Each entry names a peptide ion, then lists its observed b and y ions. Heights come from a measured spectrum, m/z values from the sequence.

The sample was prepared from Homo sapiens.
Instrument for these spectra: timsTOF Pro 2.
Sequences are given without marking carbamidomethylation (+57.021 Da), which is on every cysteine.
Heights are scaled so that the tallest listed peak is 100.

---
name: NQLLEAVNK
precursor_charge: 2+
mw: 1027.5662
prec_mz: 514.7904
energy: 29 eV
peaks:
  243.109: 58  # b2
  261.156: 15  # y2
  356.193: 41  # b3
  360.224: 67  # y3
  431.261: 56  # y4
  469.277: 64  # b4
  560.304: 71  # y5
  673.388: 100  # y6
  786.472: 78  # y7
  882.468: 15  # b8

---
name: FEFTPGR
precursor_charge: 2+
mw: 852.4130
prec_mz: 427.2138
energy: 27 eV
peaks:
  232.140: 7  # y2
  277.118: 17  # b2
  329.193: 24  # y3
  424.187: 7  # b3
  430.241: 24  # y4
  525.234: 12  # b4
  577.309: 100  # y5
  706.352: 35  # y6

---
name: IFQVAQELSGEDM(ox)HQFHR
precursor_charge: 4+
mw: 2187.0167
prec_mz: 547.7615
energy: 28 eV
peaks:
  261.160: 13  # b2
  389.218: 46  # b3
  436.203: 86  # y6(2+)
  459.246: 87  # y3
  488.287: 48  # b4
  493.717: 35  # y7(2+)
  559.324: 51  # b5
  586.749: 100  # y9(2+)
  587.305: 28  # y4
  630.265: 76  # y10(2+)
  686.807: 65  # y11(2+)
  687.382: 52  # b6
  724.364: 41  # y5
  751.328: 28  # y12(2+)
  815.357: 55  # y13(2+)
  816.425: 41  # b7